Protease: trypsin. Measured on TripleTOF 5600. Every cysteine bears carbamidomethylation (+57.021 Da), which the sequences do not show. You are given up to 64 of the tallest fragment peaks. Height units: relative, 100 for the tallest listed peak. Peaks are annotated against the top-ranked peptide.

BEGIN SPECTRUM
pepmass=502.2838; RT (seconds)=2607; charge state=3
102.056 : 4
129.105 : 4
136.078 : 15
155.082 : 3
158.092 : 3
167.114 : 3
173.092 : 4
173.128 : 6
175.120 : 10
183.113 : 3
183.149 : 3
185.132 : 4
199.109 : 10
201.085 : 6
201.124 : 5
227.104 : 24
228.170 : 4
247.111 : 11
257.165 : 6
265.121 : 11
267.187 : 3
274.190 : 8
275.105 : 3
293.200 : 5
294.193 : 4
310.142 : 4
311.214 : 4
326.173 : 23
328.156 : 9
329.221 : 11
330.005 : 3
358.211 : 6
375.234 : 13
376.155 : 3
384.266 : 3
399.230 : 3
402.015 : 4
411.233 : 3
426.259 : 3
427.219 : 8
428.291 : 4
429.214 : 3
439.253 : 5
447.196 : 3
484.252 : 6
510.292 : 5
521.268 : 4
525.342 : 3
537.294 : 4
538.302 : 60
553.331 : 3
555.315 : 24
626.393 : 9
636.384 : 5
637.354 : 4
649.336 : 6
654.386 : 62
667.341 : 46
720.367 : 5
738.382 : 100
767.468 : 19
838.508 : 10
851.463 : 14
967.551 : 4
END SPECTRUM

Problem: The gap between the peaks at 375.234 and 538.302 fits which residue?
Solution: The step is 163.068; tyrosine (Y) has residue mass 163.063 and matches it.

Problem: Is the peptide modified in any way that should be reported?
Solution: None.

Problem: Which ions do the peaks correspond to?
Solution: y1 175.12, y2 274.19, y3 375.23, y4 538.30, y5 667.34, y6 738.38, y7 851.46, b2 228.17, b3 329.22, b5 555.32, b6 654.39, b7 767.47, b8 838.51, b9 967.55, y1-NH3 158.09, y2-NH3 257.17, y3-NH3 358.21, y4-NH3 521.27, y5-H2O 649.34, y6-H2O 720.37, b3-H2O 311.21, b6-H2O 636.38, b6-NH3 637.35, a6 626.39, int(VT-CO) 173.13, int(VT-H2O) 183.11, int(TP) 199.11, int(VT) 201.12, int(PE) 227.10, int(YT-H2O) 247.11, int(YT) 265.12, int(PEV) 326.17, int(VTPE) 427.22, int(PEVIA) 510.29, Imm-E 102.06, Imm-Y 136.08

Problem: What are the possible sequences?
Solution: KVTPEVIAEYTVR
Match confidence: 0.99
Not ruled out: none in contention

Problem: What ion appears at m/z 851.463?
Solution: m/z 851.463 is y7: the last 7 residues (IAEYTVR), charge 1+.

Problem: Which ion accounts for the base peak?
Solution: The peak at m/z 738.382 is assigned to y6, which represents the last 6 residues (AEYTVR), charge 1+.

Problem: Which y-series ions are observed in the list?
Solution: y1, y2, y3, y4, y5, y6 and y7.

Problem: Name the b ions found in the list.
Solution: b2, b3, b5, b6, b7, b8 and b9.